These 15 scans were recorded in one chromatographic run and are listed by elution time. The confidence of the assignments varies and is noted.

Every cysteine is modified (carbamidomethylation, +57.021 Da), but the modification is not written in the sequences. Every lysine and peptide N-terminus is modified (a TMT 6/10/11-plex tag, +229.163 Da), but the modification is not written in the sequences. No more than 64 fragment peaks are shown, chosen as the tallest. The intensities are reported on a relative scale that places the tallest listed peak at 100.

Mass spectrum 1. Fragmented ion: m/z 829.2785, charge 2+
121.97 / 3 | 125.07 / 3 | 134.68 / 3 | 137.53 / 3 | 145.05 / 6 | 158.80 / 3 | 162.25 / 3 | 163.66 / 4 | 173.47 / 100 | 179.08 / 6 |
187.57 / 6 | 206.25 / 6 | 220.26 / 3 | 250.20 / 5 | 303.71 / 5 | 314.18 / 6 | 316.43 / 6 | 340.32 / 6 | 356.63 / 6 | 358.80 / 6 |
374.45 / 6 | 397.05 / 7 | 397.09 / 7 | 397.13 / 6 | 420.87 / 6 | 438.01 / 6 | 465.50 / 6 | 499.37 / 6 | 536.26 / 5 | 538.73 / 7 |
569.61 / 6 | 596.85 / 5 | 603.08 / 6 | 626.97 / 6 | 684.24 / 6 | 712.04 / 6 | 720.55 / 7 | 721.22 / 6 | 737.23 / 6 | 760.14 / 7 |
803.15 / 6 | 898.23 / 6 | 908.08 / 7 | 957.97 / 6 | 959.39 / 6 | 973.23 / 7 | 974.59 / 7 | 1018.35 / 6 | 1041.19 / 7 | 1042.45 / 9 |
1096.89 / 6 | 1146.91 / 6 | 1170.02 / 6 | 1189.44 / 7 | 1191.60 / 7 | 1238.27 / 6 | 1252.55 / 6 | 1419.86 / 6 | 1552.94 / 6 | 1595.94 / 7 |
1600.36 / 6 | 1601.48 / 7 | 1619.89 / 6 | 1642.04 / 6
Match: unidentified

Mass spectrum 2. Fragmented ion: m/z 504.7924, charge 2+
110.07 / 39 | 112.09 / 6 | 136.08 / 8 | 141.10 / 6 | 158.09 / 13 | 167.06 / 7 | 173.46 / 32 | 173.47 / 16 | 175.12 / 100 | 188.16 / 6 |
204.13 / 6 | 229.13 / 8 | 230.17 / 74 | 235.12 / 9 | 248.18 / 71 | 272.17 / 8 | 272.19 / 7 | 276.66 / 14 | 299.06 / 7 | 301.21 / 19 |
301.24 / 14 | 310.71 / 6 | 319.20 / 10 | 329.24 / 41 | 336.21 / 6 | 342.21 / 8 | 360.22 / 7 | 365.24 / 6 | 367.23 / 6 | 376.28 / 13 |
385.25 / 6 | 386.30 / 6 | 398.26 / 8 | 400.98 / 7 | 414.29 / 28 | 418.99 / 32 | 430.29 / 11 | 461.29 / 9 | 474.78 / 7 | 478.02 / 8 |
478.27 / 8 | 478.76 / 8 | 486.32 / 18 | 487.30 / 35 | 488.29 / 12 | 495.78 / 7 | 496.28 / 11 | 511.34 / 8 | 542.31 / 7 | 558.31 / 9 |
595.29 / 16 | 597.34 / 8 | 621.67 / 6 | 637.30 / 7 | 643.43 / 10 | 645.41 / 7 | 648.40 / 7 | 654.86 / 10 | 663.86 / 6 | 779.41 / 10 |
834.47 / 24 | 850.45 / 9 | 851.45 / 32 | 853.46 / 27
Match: ALPHADR (likely)
Peaks accounted for: 110.07 = H immonium | 112.09 = R-NH3 immonium | 158.09 = y1-NH3 | 175.12 = y1 | 230.17 = tag ion | 301.21 = b1 | 360.22 = b5^2+ | 386.30 = a2 | 414.29 = b2 | 495.78 = parent-H2O^2+ | 496.28 = parent-NH3^2+ | 511.34 = b3 | 595.29 = y5 | 648.40 = b4 | 834.47 = b6

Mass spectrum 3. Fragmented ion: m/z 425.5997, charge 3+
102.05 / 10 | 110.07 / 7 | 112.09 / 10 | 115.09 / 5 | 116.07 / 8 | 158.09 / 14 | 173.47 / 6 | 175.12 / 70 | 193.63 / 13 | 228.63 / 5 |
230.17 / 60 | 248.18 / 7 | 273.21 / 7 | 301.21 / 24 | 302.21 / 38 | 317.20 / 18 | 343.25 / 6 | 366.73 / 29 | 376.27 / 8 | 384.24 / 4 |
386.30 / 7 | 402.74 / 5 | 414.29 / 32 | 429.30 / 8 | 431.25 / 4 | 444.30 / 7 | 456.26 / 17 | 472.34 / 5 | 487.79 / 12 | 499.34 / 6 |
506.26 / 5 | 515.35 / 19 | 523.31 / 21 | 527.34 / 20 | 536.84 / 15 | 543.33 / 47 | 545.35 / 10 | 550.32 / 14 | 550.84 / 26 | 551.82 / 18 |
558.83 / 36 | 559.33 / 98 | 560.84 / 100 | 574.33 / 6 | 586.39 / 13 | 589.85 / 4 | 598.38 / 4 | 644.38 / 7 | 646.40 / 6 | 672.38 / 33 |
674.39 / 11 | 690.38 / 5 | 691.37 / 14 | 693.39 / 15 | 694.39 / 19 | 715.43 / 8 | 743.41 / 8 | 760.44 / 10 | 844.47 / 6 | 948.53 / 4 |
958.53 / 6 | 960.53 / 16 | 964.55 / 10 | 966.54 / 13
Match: AIEEAKR (probable)
Cleavages seen: 6 of 6
Peaks accounted for: 102.05 = E immonium | 112.09 = R-NH3 immonium | 158.09 = y1-NH3 | 175.12 = y1 | 230.17 = tag ion | 273.21 = a1 | 301.21 = b1 | 302.21 = y3^2+ | 366.73 = y4^2+ | 386.30 = a2 | 414.29 = b2 | 431.25 = y5^2+ | 487.79 = y6^2+ | 543.33 = b3 | 550.84 = b6^2+ | 586.39 = y3-NH3 | 644.38 = a4 | 672.38 = b4 | 715.43 = y4-NH3 | 743.41 = b5 | 844.47 = y5-NH3

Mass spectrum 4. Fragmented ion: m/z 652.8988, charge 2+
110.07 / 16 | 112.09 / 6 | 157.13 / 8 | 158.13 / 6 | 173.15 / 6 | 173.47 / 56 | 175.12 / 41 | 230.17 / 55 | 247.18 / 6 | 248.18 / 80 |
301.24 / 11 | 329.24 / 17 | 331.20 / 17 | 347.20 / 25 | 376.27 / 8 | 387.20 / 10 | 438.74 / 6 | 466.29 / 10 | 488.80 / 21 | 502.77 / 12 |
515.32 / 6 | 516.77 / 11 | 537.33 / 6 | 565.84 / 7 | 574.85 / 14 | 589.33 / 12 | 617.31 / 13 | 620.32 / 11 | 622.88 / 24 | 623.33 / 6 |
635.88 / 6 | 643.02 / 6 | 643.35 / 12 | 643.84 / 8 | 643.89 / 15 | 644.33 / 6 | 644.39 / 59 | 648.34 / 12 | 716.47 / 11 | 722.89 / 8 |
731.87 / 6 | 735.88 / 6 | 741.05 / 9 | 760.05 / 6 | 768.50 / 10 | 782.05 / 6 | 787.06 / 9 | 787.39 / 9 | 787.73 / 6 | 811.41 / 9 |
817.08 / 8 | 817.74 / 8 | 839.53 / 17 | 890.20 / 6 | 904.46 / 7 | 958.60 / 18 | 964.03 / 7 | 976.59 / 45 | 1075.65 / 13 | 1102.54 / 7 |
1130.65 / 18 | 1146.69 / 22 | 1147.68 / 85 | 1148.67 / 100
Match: unknown

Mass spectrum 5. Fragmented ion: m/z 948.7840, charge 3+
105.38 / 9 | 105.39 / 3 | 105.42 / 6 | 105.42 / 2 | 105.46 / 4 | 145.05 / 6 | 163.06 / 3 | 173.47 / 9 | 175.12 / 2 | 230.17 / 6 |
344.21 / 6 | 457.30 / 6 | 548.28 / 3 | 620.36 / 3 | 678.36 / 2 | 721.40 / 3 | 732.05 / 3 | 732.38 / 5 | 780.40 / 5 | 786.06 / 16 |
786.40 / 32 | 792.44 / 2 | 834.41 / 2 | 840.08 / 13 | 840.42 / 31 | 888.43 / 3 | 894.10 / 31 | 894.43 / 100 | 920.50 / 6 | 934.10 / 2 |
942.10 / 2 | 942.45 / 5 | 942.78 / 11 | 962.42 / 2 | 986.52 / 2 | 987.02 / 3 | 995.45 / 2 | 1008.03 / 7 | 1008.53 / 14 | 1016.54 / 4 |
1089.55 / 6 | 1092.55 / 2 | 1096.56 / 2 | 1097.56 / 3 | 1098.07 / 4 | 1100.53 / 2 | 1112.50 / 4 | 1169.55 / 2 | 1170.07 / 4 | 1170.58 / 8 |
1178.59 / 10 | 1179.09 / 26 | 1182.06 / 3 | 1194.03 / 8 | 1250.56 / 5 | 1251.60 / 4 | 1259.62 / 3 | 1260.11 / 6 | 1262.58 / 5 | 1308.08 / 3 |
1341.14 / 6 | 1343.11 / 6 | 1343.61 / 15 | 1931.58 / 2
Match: unassigned

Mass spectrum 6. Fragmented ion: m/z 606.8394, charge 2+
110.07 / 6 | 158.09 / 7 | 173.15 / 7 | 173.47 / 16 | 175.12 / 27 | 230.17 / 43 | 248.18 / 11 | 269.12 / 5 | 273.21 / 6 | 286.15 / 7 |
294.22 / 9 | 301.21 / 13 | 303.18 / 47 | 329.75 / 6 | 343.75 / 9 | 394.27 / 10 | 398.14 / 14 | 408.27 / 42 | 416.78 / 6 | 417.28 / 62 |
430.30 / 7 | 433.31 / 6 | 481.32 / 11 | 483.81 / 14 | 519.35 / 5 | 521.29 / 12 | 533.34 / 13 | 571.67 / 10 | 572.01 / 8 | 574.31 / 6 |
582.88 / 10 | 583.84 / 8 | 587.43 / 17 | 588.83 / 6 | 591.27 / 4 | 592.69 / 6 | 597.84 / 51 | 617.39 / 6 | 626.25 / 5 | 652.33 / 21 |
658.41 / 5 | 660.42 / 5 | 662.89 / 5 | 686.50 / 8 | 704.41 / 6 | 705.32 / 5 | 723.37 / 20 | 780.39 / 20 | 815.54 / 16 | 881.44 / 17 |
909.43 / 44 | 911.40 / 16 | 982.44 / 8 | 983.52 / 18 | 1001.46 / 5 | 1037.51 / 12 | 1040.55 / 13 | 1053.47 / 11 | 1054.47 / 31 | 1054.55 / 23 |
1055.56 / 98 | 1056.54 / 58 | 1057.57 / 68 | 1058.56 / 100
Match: no peptide assigned

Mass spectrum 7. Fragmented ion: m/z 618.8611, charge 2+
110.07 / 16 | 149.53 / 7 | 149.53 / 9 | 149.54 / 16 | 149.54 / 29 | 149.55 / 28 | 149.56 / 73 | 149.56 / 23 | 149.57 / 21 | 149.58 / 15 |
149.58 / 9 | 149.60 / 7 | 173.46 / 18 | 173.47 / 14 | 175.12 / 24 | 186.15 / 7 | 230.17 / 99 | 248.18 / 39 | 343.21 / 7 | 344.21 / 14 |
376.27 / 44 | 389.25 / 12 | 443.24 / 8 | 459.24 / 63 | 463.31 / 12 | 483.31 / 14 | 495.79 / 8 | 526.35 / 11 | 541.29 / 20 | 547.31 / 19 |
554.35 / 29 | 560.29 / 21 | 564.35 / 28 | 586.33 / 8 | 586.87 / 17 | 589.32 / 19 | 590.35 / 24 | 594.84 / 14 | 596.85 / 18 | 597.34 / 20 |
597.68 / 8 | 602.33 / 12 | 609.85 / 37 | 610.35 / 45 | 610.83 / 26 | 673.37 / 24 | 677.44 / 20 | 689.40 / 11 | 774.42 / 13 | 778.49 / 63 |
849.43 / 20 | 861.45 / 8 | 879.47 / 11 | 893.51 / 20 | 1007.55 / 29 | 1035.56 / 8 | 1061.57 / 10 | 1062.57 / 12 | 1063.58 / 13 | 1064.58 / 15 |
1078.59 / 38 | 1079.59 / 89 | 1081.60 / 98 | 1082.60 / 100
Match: NDTLTSK (probable)
Cleavages seen: 6 of 6
Peaks accounted for: 230.17 = tag ion | 344.21 = b1 | 376.27 = y1 | 459.24 = b2 | 463.31 = y2 | 560.29 = b3 | 564.35 = y3 | 609.85 = parent-H2O^2+ | 610.35 = parent-NH3^2+ | 673.37 = b4 | 677.44 = y4 | 774.42 = b5 | 778.49 = y5 | 861.45 = b6 | 893.51 = y6

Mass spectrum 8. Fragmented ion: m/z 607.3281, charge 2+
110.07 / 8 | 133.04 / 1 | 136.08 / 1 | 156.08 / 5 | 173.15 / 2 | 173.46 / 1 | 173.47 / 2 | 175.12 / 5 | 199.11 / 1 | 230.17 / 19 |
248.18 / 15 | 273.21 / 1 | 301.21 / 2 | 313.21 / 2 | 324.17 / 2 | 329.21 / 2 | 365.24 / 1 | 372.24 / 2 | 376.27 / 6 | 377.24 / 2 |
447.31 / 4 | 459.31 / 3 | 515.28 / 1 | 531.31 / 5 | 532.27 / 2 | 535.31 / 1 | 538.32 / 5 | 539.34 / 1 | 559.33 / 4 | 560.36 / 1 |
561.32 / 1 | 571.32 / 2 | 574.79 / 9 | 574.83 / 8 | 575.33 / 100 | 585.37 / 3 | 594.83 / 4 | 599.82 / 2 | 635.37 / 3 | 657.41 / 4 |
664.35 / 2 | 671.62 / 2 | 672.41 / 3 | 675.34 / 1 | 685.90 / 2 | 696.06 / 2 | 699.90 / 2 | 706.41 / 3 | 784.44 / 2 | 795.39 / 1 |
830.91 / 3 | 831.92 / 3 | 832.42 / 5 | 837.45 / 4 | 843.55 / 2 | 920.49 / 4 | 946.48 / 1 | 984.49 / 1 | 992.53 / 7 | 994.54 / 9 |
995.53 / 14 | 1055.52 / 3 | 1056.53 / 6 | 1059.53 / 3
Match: M(ox)MAGMAK (probable)
Cleavages seen: 5 of 6
Peaks accounted for: 230.17 = tag ion | 376.27 = y1 | 447.31 = y2 | 515.28 = b3-CH4SO | 575.33 = parent-CH4SO^2+ | 635.37 = y4 | 706.41 = y5 | 837.45 = y6

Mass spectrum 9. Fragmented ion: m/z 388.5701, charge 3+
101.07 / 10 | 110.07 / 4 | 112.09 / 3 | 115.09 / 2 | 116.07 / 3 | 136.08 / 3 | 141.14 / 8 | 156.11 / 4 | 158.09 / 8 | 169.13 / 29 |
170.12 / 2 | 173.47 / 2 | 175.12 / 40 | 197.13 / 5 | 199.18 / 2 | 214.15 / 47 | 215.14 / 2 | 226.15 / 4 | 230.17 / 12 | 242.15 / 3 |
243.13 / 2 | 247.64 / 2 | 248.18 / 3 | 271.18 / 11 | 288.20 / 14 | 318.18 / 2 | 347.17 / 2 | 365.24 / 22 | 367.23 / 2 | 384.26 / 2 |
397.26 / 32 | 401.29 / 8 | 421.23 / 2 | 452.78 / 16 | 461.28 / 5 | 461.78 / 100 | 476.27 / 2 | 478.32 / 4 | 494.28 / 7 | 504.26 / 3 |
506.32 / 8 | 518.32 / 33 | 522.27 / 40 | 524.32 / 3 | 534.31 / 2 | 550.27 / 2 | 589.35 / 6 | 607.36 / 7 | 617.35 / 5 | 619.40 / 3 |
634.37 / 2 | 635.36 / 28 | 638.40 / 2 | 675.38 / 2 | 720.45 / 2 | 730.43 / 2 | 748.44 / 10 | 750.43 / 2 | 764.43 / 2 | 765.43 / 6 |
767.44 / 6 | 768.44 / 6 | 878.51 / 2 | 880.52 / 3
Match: unidentified

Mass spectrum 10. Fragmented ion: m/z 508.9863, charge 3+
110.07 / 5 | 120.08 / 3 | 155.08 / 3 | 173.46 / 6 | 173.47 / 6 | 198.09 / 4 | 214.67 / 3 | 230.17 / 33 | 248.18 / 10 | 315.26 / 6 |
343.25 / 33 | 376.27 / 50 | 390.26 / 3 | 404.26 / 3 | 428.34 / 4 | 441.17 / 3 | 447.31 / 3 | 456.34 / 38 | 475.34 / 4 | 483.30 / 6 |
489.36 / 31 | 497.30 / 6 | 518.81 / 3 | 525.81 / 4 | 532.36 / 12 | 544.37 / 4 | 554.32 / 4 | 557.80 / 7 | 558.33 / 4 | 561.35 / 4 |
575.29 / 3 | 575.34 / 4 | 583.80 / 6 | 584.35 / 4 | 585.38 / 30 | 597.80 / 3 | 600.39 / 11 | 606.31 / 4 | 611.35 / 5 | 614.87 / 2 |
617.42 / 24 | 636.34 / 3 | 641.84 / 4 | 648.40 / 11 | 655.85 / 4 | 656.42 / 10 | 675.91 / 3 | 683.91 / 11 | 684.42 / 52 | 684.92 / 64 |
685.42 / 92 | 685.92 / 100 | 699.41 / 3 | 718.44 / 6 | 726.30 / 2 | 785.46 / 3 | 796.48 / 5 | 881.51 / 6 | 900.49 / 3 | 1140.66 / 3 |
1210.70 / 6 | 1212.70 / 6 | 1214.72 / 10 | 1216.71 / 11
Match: GKYWGVK (probable)
Cleavages seen: 5 of 6
Peaks accounted for: 230.17 = tag ion | 376.27 = y1 | 404.26 = b3^2+ | 475.34 = y2 | 497.30 = b4^2+ | 525.81 = b5^2+ | 532.36 = y3 | 575.34 = b6^2+ | 718.44 = y4 | 881.51 = y5

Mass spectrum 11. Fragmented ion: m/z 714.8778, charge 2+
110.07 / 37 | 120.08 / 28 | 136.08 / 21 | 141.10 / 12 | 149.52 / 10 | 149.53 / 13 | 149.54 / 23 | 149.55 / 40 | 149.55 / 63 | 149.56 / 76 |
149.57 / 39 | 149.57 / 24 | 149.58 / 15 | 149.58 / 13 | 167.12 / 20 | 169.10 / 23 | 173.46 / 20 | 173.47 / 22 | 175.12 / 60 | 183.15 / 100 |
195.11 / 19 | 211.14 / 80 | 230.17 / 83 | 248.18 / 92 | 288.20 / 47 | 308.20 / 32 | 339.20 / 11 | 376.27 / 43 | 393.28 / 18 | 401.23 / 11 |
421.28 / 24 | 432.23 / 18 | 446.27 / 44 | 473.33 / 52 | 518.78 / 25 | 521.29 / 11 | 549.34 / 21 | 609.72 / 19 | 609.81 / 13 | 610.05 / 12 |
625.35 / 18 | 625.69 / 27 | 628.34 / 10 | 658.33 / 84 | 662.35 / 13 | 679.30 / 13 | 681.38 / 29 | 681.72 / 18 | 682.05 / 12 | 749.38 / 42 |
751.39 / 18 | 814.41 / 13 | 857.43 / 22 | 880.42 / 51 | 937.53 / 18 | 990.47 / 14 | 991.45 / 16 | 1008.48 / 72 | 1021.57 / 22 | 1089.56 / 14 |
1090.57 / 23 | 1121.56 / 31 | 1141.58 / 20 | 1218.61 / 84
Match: unassigned

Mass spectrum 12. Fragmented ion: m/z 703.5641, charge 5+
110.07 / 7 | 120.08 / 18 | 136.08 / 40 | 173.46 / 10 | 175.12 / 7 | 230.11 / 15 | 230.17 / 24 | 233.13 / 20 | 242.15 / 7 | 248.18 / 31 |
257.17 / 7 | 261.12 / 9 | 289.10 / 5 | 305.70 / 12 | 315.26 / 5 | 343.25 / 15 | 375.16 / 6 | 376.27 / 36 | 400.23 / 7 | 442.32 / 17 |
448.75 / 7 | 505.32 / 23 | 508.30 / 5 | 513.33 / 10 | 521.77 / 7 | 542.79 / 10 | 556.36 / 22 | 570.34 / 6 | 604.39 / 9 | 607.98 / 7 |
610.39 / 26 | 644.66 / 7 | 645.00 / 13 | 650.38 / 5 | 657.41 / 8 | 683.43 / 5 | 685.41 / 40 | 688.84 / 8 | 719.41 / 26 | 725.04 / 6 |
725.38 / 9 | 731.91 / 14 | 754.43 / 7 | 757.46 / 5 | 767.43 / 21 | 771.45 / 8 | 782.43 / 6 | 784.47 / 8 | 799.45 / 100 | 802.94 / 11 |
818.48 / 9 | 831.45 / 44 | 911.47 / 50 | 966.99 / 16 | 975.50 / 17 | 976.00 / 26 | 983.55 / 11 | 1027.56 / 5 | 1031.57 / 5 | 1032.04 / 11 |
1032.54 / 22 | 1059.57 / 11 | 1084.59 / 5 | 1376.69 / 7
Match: none found

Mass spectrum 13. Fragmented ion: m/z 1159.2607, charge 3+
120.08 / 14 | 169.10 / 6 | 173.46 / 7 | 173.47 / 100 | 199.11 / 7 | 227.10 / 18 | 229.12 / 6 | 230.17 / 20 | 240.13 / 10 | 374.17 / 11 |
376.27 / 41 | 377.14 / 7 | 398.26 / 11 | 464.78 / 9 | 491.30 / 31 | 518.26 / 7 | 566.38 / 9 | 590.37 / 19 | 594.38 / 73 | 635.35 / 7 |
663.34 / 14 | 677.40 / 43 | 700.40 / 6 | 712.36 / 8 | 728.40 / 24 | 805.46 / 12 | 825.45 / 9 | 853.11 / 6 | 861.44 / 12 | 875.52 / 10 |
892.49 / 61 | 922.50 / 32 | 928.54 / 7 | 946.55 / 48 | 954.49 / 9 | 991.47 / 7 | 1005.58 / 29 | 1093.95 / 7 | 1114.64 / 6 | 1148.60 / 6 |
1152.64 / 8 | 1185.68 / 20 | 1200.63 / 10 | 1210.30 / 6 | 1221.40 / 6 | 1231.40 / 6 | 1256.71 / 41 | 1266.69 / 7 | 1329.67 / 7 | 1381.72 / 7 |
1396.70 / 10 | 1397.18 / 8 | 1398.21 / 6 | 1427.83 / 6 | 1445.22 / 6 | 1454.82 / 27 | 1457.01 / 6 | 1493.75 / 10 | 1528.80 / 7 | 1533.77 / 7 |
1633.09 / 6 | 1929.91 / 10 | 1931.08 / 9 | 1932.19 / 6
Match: unassigned

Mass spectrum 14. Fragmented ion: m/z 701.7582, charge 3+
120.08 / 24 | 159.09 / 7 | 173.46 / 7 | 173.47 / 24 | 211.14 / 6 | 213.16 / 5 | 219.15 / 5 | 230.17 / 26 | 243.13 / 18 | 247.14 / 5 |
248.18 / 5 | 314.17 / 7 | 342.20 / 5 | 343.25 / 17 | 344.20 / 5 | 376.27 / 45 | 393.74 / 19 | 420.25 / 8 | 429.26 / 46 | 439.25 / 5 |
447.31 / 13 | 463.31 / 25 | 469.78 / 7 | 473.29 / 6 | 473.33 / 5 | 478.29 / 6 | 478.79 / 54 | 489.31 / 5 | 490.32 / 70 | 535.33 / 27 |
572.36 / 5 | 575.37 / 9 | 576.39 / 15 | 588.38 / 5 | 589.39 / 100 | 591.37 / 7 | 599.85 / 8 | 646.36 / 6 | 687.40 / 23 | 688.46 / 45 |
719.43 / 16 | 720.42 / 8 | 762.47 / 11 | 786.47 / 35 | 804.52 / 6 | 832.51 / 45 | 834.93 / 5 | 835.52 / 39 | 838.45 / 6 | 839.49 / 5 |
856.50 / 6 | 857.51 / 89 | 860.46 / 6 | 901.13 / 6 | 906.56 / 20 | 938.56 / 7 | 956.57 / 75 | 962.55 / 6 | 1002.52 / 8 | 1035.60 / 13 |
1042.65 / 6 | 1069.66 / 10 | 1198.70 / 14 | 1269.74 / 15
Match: TLAFGIPIVEAWLSK (probable)
Cleavages seen: 8 of 14
Peaks accounted for: 120.08 = F immonium | 159.09 = W immonium | 230.17 = tag ion | 376.27 = y1 | 463.31 = y2 | 576.39 = y3 | 719.43 = b5 | 762.47 = y4 | 804.52 = a6 | 832.51 = b6 | 962.55 = y6 | 1042.65 = b8

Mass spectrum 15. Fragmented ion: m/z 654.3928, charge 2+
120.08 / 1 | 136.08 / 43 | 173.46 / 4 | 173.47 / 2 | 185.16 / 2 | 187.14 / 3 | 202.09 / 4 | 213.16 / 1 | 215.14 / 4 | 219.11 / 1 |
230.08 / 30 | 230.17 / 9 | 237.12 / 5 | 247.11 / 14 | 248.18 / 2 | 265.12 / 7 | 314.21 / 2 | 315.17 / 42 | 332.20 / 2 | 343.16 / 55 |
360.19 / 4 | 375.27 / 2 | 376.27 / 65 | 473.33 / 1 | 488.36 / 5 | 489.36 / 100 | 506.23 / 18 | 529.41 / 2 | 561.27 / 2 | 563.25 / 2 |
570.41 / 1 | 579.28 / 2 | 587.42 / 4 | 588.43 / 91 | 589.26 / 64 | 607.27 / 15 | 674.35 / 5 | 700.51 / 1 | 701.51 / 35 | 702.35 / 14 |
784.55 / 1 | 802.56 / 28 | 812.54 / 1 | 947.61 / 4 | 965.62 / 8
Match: unidentified

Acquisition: The biological material was derived from Thermochaetoides thermophila. Recorded for this sample: strain: CGMCC 3.17990; material: mycelium; medium: CCM medium; time: 3 days growth; temperature: 30, 50 and 55 °C mixed in one TMT set; fraction: 17. Digestion was done with trypsin. Instrument: Q Exactive Plus; fragmentation: HCD.